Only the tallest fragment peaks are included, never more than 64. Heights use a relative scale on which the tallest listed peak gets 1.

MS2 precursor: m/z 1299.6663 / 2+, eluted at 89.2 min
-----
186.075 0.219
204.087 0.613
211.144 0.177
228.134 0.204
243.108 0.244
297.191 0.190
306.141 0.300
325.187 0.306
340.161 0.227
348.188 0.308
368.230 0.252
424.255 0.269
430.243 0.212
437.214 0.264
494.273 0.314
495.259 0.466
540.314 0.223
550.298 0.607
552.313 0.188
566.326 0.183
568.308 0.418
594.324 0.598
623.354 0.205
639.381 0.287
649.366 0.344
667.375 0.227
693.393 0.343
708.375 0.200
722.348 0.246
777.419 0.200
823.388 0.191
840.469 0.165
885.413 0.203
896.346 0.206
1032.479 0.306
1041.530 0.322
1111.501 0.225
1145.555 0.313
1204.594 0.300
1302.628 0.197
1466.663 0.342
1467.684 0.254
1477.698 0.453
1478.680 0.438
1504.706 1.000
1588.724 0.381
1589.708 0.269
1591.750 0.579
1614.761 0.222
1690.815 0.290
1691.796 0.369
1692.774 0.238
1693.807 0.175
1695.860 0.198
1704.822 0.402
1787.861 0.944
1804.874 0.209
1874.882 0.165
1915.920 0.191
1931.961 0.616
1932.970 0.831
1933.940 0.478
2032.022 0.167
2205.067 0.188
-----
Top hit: TAAGGPLVGAVVQGTDYSNFVVFNSK (very likely)
Theoretical neutral mass: 2597.3126 Da; Precursor error: +2.1 ppm; Share of listed intensity explained: 41%; Bonds covered: 11 of 25
Peak annotations: y3 = 348.188, y4 = 495.259, y5 = 594.324, y6 = 693.393, y7 = 840.469, y9 = 1041.530, y10 = 1204.594, y13 = 1477.698, y15 = 1704.822, y18 = 1931.961, b7 = 568.308, b8 = 667.375, y14-NH3 = 1588.724, b5-H2O = 340.161, b6-H2O = 437.214, b7-H2O = 550.298, b8-H2O = 649.366, b10-H2O = 777.419, a7 = 540.314, a8 = 639.381, VGA internal = 228.134, GGPL internal = 325.187, y18 M+1 = 1932.970

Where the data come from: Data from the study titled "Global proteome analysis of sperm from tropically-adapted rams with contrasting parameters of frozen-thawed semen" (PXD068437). Taxon: Ovis aries. Experimental condition: strain: hair sheep. Peptides were generated by digestion with trypsin. The experiment used Q Exactive Plus as its mass spectrometer.